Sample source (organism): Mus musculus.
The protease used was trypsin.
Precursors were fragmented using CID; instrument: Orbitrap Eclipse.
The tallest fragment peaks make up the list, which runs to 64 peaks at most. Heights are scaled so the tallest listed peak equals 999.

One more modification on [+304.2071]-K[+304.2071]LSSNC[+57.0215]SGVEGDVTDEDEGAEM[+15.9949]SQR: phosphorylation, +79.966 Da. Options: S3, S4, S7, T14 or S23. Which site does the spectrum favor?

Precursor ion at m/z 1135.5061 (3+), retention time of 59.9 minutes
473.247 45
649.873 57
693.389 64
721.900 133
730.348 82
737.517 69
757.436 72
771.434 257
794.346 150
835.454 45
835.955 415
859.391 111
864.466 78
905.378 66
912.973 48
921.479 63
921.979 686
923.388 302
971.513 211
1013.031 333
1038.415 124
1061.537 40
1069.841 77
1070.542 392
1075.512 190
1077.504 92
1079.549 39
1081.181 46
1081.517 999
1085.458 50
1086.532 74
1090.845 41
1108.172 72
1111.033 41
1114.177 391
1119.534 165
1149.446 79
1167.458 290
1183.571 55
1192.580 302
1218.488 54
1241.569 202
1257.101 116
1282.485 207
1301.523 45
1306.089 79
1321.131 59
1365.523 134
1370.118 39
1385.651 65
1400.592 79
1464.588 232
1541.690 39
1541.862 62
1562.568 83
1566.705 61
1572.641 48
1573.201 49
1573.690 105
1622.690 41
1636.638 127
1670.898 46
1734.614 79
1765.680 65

[+304.2071]-K[+304.2071]LSSNC[+57.0215]SGVEGDVT[+79.9663]DEDEGAEM[+15.9949]SQR, with T14 as the site. A modification at T14 accounts for b(9)(2+) at 771.434, b(10)(2+) at 835.955 and b(12)(2+) at 921.979, whereas one at S7 does not. Modification at T14 explains y(8) at 923.388, y(10) at 1167.458 and y(11) at 1282.485; modification at S23 does not. Ion(s) b(9)(2+) at 771.434, b(10)(2+) at 835.955 and b(12)(2+) at 921.979: match for T14, no match for S4.

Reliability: 0.99
Annotation: 473.247 is y(4)-64 | 649.873 is b(6)(2+) | 693.389 is b(7)(2+) | 721.900 is b(8)(2+) | 730.348 is y(7)-64 | 737.517 is b(1) | 771.434 is b(9)(2+) | 794.346 is y(7) | 835.955 is b(10)(2+) | 859.391 is y(8)-64 | 864.466 is b(11)(2+) | 905.378 is y(8)-18 | 912.973 is b(12)-18(2+) | 921.979 is b(12)(2+) | 923.388 is y(8) | 971.513 is b(13)(2+) | 1013.031 is b(14)-98(2+) | 1038.415 is y(9) | 1070.542 is b(15)-98(2+) | 1114.177 is precursor-64(3+) | 1119.534 is b(15)(2+) | 1149.446 is y(10)-18 | 1167.458 is y(10) | 1192.580 is b(17)-98(2+) | 1218.488 is y(11)-64 | 1241.569 is b(17)(2+) | 1257.101 is b(18)-98(2+) | 1282.485 is y(11) | 1306.089 is b(18)(2+) | 1321.131 is b(20)-98(2+) | 1365.523 is y(12)-98 | 1370.118 is b(20)(2+) | 1385.651 is b(21)-98(2+) | 1464.588 is y(13)-98 | 1541.862 is b(9) | 1562.568 is y(13) | 1566.705 is b(24)-98(2+) | 1636.638 is y(15)-98 | 1670.898 is b(10) | 1734.614 is y(15) | 1765.680 is y(16)-98